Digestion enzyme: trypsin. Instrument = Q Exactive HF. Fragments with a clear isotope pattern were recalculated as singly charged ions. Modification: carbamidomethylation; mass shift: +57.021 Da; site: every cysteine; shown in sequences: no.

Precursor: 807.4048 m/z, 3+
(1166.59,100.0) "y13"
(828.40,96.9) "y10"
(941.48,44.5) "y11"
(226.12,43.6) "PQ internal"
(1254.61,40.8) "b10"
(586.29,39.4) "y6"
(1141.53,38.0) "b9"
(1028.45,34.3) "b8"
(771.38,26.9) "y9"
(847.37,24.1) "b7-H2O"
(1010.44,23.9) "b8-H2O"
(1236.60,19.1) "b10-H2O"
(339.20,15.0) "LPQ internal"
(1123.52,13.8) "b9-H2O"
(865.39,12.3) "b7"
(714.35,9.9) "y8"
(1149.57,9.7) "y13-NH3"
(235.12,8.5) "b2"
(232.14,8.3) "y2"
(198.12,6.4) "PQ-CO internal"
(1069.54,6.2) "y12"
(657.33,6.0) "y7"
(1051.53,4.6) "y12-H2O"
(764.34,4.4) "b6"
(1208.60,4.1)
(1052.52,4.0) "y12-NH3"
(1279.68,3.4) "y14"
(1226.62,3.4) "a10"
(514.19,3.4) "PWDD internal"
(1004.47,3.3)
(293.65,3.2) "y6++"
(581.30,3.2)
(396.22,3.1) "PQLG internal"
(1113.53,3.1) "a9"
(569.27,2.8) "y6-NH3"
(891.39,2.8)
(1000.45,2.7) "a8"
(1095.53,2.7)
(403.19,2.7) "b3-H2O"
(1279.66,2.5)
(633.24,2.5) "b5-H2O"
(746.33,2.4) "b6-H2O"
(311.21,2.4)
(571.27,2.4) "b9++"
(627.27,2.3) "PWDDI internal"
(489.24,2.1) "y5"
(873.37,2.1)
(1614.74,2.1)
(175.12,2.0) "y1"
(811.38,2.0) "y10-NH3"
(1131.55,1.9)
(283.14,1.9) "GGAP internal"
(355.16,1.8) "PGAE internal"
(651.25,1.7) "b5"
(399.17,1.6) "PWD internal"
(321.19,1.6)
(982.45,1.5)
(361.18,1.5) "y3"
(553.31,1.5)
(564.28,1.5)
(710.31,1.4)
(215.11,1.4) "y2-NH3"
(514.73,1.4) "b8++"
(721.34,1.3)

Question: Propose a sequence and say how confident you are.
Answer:
1. HPWDDITYILPQLGGGAPGAEGR, 99%

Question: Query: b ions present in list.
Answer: b2, b5, b6, b7, b8, b9 and b10.

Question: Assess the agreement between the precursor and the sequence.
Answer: +0.2 ppm, based on a calculated m/z of 807.4046.

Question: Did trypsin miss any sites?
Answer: Missed cleavages: none.